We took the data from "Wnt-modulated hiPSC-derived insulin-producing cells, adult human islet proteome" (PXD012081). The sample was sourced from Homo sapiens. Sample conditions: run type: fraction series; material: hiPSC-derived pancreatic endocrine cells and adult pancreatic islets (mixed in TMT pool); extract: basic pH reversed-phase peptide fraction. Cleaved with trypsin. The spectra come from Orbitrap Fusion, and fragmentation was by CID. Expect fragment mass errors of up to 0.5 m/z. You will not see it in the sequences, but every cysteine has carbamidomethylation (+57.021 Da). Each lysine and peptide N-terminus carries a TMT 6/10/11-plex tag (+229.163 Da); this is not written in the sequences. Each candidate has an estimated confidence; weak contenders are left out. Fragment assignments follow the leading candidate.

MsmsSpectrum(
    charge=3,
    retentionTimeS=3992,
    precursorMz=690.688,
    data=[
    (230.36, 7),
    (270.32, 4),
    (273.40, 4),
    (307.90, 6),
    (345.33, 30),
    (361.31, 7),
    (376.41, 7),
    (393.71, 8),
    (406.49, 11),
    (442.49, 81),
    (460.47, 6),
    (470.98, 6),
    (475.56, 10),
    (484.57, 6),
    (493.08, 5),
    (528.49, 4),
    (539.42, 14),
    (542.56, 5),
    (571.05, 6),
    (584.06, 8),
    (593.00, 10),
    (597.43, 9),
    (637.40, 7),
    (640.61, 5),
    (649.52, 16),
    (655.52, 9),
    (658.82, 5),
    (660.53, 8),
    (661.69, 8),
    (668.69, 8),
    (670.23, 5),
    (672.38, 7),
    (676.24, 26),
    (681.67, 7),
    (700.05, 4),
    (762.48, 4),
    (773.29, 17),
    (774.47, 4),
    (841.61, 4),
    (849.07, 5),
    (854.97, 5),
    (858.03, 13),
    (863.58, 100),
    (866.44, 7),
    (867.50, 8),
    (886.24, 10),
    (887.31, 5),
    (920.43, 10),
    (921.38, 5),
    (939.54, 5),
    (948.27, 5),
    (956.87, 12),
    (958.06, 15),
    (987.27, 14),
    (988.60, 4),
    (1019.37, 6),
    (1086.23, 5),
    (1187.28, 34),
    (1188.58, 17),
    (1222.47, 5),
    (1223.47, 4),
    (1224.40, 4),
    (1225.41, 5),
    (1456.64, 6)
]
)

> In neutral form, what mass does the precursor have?
2069.042 Da, from (m/z − 1.00728) × 3.

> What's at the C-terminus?
That is arginine (R).

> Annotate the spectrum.
mz,ion
773.29,y6
886.24,y7 +I
987.27,y8 +T
1086.23,y9 +V
1187.28,y10 +T
1456.64,y13 +PGD
863.58,y15 2+ +LR
345.33,b1 +D
442.49,b6 2+
593.00,b9 2+ +TVT
649.52,b10 2+ +I
700.05,b11 2+ +T
948.27,b15 2+
858.03,b14-H2O 2+
584.06,b9-H2O 2+ or b9-NH3 2+
774.47,y6 iso1
887.31,y7 iso1

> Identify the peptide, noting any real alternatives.
- DLRPGDTVTITCSSYR | 0.99